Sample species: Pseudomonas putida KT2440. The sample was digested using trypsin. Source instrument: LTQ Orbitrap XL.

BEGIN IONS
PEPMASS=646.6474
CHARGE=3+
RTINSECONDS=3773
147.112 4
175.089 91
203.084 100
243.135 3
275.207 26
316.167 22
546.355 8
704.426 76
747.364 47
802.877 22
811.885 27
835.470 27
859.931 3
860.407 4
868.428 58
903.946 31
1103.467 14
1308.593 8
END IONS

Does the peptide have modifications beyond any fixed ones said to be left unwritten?
None to report.

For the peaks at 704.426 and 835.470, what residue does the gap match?
They sit 131.044 apart, and that matches methionine (M) (residue mass 131.040).

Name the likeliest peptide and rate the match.
MALEGKDDNEMGTTAVKK
Probability correct: 99%

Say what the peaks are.
147.112 -> y1 | 175.089 -> a2 | 203.084 -> b2 | 243.135 -> int(LE) | 275.207 -> y2 | 316.167 -> b3 | 546.355 -> y5 | 704.426 -> y7 | 747.364 -> y14^2 | 802.877 -> y15-18^2 | 811.885 -> y15^2 | 835.470 -> y8 | 868.428 -> y16^2 | 903.946 -> y17^2 | 1103.467 -> b10 | 1308.593 -> y12

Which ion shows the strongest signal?
The ion b2 gives the peak at m/z 203.084; it corresponds to the first 2 residues (MA), charge 1+.